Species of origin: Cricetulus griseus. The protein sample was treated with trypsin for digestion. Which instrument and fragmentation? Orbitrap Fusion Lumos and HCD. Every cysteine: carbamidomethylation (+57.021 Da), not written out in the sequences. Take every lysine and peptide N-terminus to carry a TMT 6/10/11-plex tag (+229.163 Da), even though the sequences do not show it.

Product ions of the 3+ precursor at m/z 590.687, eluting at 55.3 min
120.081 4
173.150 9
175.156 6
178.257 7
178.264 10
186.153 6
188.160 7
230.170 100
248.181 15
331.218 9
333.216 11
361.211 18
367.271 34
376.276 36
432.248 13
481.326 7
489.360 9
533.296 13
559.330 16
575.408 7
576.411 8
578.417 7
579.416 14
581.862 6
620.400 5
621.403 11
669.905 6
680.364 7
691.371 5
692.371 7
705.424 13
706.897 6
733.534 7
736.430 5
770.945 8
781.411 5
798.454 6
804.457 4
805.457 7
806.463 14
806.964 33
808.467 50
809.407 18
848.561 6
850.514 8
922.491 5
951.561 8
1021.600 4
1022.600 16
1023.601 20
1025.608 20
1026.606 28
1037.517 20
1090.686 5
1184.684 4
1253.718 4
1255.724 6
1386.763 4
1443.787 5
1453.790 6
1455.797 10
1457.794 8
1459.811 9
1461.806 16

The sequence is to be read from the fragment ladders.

From precursor m/z 590.687 and charge 3+, the neutral mass comes to 1769.039 Da.

Reading from the C-terminal end, the y series starts at water plus a proton (19.018):
y1 376.276: +357.258 = K(+229.16)
y2 733.534: +357.258 = K(+229.16)
y3 848.561: +115.027 = D
y5 1090.686: +242.125 = perhaps E + L/I (order unknown)
From the end of the y ladder to the whole peptide (MH+): 679.36 = a gap, not read here

b series, N-terminal residue first, counted from a proton (1.007):
b1 361.211: +360.204 = M with the terminal +229.16
b2 432.248: +71.037 = A
b3 533.296: +101.048 = T
b4 680.364: +147.068 = F
b5 809.407: +129.043 = E
b6 922.491: +113.084 = L/I
b7 1037.517: +115.026 = D
From the last b ion up to MH+ less water: 714.52 = tentatively K(+229.16) + K(+229.16)

Spectrum assigned to MATFEIDKK (calc. 1769.037 Da). The ladders do not distinguish L from I.

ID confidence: confident, 99%
Labelled peaks: 120.081 (immonium F), 230.170 (intact tag), 333.216 (a1+), 361.211 (b1+), 367.271 (y2++), 376.276 (y1+), 432.248 (b2+), 481.326 (y4++), 533.296 (b3+), 669.905 (y7++), 680.364 (b4+), 705.424 (y8++), 733.534 (y2+), 781.411 (a5+), 809.407 (b5+), 848.561 (y3+), 922.491 (b6+), 1037.517 (b7+), 1090.686 (y5+)